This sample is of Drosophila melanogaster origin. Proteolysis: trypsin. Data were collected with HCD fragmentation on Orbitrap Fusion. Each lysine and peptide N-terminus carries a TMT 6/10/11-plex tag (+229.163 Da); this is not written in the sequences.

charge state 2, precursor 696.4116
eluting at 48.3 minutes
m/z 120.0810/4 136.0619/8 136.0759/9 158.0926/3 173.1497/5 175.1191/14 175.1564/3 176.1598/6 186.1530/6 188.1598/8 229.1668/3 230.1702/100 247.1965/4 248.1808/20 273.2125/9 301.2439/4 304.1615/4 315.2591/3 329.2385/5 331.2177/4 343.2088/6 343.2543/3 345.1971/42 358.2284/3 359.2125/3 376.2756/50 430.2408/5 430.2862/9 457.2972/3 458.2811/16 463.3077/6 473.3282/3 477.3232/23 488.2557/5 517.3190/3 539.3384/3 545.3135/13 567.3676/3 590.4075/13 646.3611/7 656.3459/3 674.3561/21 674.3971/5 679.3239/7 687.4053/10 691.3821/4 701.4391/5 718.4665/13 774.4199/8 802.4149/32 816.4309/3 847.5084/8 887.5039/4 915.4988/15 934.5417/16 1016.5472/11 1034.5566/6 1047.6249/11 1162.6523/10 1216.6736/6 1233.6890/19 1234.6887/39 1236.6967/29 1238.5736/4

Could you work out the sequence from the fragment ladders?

The precursor at m/z 696.4116, charge 2+, has a neutral mass of 1390.809 Da.

For the y series, read from the C-terminus and start from water plus a proton (19.018):
y1 376.2756: +357.2578 = K(+229.16)
y2 477.3232: +101.0476 = T
y3 590.4075: +113.0843 = L/I
y4 718.4665: +128.0590 = Q
y5 847.5084: +129.0419 = E
y6 934.5417: +87.0333 = S
y7 1047.6249: +113.0832 = L/I
MH+ minus the last y ion: 344.19 = D with the terminal +229.16

b series | from N-terminus | start H+ (1.007):
b1 345.1971: +344.1898 = D with the terminal +229.16
b2 458.2811: +113.0840 = L/I
b3 545.3135: +87.0324 = S
b4 674.3561: +129.0426 = E
b5 802.4149: +128.0588 = Q
b6 915.4988: +113.0839 = L/I
b7 1016.5472: +101.0484 = T
MH+ - H2O - last b ion: 357.26 = K(+229.16)

With a calculated mass of 1390.807 Da, DLSEQLTK is the matched peptide. Note that the steps do not separate L from I.

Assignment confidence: 99%
Ion assignments:
y1+	376.2756
y2+	477.3232
y3+	590.4075
y4+	718.4665
y5+	847.5084
y6+	934.5417
y7+	1047.6249
b1+	345.1971
b2+	458.2811
b3+	545.3135
b4+	674.3561
b5+	802.4149
b6+	915.4988
b7+	1016.5472
y4-NH3+	701.4391
b4-H2O+	656.3459
a2+	430.2862
a3+	517.3190
a4+	646.3611
a5+	774.4199
a6+	887.5039
parent-H2O++	687.4053
whole tag	230.1702